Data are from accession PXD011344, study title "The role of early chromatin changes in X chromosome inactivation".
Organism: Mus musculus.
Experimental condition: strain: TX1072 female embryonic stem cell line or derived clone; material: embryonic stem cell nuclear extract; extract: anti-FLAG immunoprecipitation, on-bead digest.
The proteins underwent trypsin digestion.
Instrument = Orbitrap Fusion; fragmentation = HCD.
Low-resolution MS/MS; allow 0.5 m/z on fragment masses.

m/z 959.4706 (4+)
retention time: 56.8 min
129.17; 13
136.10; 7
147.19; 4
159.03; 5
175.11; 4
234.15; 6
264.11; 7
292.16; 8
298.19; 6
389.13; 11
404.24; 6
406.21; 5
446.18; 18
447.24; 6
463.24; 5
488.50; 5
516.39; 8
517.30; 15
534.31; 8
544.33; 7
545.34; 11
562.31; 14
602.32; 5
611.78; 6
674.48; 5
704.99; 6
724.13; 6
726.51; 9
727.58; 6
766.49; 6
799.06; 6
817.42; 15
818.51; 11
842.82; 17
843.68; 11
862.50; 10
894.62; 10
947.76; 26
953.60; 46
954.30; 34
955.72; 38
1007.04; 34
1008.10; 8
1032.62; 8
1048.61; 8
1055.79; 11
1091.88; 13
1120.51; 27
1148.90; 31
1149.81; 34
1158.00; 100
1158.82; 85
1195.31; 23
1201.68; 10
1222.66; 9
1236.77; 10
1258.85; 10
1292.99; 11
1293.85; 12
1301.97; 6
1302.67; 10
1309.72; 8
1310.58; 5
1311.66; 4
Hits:
* RAVSTSPYLGSLSNGYAHPSGTALHYDDVPCVNGSLK via the M+1 peak 45%
* RAVSTSPYLGSLSN(deam)GYAHPSGTALHYDDVPCVNGSLK 10%
What each peak is (best match): y1 +K = 147.19, y4 +GSL = 404.24, y8 = 817.42, y10++ +DV = 516.39, y12 +YD = 1309.72, y13++ +H = 724.13, y20++ = 1055.79, b6 = 602.32, b8 +PY = 862.50, b9++ +L = 488.50, b10 +G = 1032.62, b25+++ = 842.82, b13-NH3 = 1302.67, a1 or y1-H2O = 129.17, Imm-Y = 136.10, y12 isotope = 1310.58